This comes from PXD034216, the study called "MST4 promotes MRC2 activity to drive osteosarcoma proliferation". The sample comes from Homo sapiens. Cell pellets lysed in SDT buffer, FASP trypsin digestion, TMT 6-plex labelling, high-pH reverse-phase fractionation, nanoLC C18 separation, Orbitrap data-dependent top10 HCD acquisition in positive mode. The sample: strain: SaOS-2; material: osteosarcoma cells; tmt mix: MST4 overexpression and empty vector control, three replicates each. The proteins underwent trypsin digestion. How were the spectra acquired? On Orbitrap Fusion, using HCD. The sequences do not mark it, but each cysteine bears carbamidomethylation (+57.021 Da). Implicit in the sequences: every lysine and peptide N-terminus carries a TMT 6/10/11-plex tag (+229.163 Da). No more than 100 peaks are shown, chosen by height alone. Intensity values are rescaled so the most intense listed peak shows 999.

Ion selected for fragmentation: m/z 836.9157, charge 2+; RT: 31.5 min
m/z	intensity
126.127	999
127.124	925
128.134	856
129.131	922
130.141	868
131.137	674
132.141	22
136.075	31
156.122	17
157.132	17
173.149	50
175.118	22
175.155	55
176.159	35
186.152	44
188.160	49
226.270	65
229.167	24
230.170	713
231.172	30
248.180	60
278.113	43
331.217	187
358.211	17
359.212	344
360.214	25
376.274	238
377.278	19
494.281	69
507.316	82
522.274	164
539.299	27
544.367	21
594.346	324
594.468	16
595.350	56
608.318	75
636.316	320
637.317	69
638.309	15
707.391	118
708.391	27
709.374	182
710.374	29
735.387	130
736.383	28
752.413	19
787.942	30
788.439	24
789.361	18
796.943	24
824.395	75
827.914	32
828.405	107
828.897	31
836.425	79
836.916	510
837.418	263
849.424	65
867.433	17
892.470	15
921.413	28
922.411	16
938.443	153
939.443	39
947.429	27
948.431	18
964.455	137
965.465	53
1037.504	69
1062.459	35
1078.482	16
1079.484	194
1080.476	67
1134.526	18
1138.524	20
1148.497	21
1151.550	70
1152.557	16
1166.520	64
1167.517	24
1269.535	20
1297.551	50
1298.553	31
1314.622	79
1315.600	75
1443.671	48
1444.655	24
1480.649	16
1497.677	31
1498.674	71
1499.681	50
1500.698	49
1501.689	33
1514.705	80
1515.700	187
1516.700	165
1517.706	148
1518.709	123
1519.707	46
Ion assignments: 126.13 -> reporter, 127.12 -> reporter, 128.13 -> reporter, 129.13 -> reporter, 130.14 -> reporter, 131.14 -> reporter, 132.14 -> reporter iso1, 136.08 -> imm(Y), 230.17 -> cleaved tag, 231.17 -> cleaved tag iso1, 278.11 -> int. YN, 331.22 -> a(1), 359.21 -> b(1), 360.21 -> b(1) iso1, 376.27 -> y(1), 377.28 -> y(1) iso1, 494.28 -> a(2), 507.32 -> y(2), 522.27 -> b(2), 594.35 -> y(3), 595.35 -> y(3) iso1, 608.32 -> a(3), 636.32 -> b(3), 637.32 -> b(3) iso1, 707.39 -> a(4), 708.39 -> a(4) iso1, 709.37 -> y(4), 710.37 -> y(4) iso1, 735.39 -> b(4), 824.40 -> y(5), 827.91 -> prec-H2O++, 828.41 -> prec-NH3++, 836.92 -> prec++, 837.42 -> prec++ iso1, 849.42 -> b(5), 921.41 -> y(6)-NH3, 922.41 -> y(6)-NH3 iso1, 938.44 -> y(6), 939.44 -> y(6) iso1, 947.43 -> b(6)-NH3, 948.43 -> b(6)-NH3 iso1, 964.46 -> b(6), 965.47 -> b(6) iso1, 1037.50 -> y(7), 1062.46 -> b(7)-NH3, 1079.48 -> b(7), 1134.53 -> y(8)-NH3, 1138.52 -> a(8), 1148.50 -> b(8)-H2O, 1151.55 -> y(8), 1152.56 -> y(8) iso1, 1166.52 -> b(8), 1167.52 -> b(8) iso1, 1297.55 -> b(9), 1298.55 -> b(9) iso1, 1314.62 -> y(9)
Leading candidate: EYNVNDDSMK
Estimated confidence: 0.99
Calculated mass: 1671.8180 Da
Precursor mass error: -0.7 ppm
Bonds covered: 9 of 9
Protein match: Helicase-like transcription factor (HLTF, Q14527)
Protein positions: 331-340
Organism: Homo sapiens
Precursor neutral mass: 1671.817 Da
Order taken from the database: none